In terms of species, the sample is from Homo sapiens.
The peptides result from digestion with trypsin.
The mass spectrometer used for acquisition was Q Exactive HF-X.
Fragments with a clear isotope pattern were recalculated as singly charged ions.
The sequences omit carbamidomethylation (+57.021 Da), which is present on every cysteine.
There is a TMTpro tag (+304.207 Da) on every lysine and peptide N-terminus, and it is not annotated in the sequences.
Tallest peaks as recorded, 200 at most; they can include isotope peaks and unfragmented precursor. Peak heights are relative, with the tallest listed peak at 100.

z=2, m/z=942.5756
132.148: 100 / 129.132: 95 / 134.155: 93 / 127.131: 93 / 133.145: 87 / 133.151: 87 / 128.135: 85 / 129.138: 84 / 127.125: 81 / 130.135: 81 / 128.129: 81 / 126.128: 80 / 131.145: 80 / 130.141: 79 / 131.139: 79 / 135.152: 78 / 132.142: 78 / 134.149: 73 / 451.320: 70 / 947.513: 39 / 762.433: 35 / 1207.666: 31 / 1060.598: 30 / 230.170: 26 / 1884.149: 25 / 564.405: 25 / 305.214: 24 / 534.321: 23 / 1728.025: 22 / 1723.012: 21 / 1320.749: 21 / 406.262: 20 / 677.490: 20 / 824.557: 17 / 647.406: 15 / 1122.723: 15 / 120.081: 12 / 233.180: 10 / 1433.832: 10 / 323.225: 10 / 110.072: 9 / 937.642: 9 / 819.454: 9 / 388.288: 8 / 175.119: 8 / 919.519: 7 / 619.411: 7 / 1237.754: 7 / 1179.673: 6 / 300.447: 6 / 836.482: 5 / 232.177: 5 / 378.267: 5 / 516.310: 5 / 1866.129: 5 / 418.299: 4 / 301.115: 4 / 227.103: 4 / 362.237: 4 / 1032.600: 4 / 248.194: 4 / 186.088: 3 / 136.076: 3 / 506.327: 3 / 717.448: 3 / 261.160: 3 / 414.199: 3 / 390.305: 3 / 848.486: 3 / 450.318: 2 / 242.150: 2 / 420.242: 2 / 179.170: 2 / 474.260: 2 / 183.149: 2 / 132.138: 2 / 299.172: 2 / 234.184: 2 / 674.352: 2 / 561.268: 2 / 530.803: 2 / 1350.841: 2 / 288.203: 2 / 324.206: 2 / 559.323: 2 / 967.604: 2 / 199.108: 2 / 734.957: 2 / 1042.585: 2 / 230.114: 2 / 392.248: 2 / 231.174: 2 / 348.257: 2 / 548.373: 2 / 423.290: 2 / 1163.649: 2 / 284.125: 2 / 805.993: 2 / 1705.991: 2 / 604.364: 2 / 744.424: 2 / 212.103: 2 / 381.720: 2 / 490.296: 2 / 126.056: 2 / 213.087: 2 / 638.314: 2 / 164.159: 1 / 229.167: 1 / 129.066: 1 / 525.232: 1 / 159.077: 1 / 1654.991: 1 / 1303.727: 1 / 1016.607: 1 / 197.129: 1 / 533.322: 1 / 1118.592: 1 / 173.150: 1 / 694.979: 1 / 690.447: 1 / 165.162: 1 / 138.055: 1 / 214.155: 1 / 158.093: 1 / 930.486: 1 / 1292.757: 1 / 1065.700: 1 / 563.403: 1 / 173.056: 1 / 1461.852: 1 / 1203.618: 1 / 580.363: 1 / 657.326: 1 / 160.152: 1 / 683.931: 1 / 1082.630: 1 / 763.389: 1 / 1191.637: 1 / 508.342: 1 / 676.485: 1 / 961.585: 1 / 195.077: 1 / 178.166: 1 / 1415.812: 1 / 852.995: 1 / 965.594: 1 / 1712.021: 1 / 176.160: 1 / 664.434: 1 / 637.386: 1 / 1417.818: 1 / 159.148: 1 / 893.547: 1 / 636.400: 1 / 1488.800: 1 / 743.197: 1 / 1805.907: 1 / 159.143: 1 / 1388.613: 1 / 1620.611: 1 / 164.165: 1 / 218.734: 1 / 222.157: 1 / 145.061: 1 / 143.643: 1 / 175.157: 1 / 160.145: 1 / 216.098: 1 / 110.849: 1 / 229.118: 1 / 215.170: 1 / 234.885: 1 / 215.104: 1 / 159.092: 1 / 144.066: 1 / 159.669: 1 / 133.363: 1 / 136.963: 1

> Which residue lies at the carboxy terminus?
Lysine (K)

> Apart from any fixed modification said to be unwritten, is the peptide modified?
No, none to report.

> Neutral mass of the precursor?
The value is 1883.137 Da, the product of (m/z − 1.00728) and 2.

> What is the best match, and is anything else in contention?
TQIDGQLFLIK
Est. probability: 99%

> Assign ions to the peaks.
451.320 = y(1), 564.405 = y(2), 677.490 = y(3), 824.557 = y(4), 937.642 = y(5), 1065.700 = y(6), 1122.723 = y(7), 1237.754 = y(8), 1350.841 = y(9), 406.262 = b(1), 534.321 = b(2), 647.406 = b(3), 762.433 = b(4), 819.454 = b(5), 947.513 = b(6), 1060.598 = b(7), 1207.666 = b(8), 1320.749 = b(9), 1433.832 = b(10), 516.310 = b(2)-H2O, 744.424 = b(4)-H2O, 930.486 = b(6)-NH3, 1042.585 = b(7)-H2O, 1303.727 = b(9)-NH3, 1415.812 = b(10)-H2O, 378.267 = a(1), 506.327 = a(2), 619.411 = a(3), 919.519 = a(6), 1032.600 = a(7), 1179.673 = a(8), 1292.757 = a(9), 1884.149 = precursor, 145.061 = internal DG-CO, 158.093 = internal GQ-CO, 173.056 = internal DG, 186.088 = internal GQ, 214.155 = internal QI-CO, 229.118 = internal ID, 242.150 = internal QI, 261.160 = internal LF, 299.172 = internal GQL, 301.115 = internal DGQ, 414.199 = internal QIDG, 120.081 = imm F, 305.214 = cleaved tag, 126.128 = reporter, 127.125 = reporter, 127.131 = reporter, 128.129 = reporter, 128.135 = reporter, 129.132 = reporter, 129.138 = reporter, 130.135 = reporter, 130.141 = reporter, 131.139 = reporter, 131.145 = reporter, 132.138 = reporter, 132.142 = reporter, 132.148 = reporter, 133.145 = reporter, 133.151 = reporter, 134.149 = reporter, 134.155 = reporter, 135.152 = reporter

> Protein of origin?
Conserved oligomeric Golgi complex subunit 3 (COG3, Q96JB2), residues 604 to 614.

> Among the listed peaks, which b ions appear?
b1, b2, b3, b4, b5, b6, b7, b8, b9 and b10.

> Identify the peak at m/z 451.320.
Peak at m/z 451.320, assigned y(1): the last residue (K), charge 1+.